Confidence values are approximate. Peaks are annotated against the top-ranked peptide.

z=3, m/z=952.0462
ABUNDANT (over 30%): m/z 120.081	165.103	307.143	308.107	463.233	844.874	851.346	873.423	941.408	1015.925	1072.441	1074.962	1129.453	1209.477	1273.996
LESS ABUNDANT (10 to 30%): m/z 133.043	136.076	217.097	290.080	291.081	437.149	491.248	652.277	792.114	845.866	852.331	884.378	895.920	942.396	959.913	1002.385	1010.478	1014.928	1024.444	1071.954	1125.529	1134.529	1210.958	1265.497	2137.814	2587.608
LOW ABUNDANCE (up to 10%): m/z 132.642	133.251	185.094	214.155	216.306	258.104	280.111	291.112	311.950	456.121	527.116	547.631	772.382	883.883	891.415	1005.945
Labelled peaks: 307.143: y2 +C[+57.0215]K, 463.233: y4 +GV, 851.346: y8, 1134.529: y11 +GLI, 884.378: y16(2+), 941.408: y17(2+) +N, 1014.928: y18(2+) +F, 1071.954: y19(2+) +N, 1129.453: y20(2+) +D, 1209.477: y21(2+) +C[+57.0215], 1273.996: y22(2+) +E, 308.107: b2 +FC[+57.0215], 437.149: b3 +E, 1002.385: b16(2+), 1005.945: y18-18(2+), 1265.497: b22-18(2+), 280.111: a2, 290.080: C[+57.0215]E internal, 120.081: immonium F, 133.043: immonium C(cam)
Candidate peptides: {"FC[+57.0215]EC[+57.0215]DNFNC[+57.0215]DRSN[+0.9840]GLIC[+57.0215]GGNGVC[+57.0215]K": "80%", "FC[+57.0215]EC[+57.0215]DNFN[+0.9840]C[+57.0215]DRSNGLIC[+57.0215]GGNGVC[+57.0215]K": "5%"}
Too few site-determining ions to place the modification firmly.

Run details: Species of origin: Homo sapiens. Conditions of this sample: material: colorectal tissue, microdissected cells (FFPE); clinical group: cancer. The peptides come from proteins digested with trypsin. Method used for fragmentation: HCD.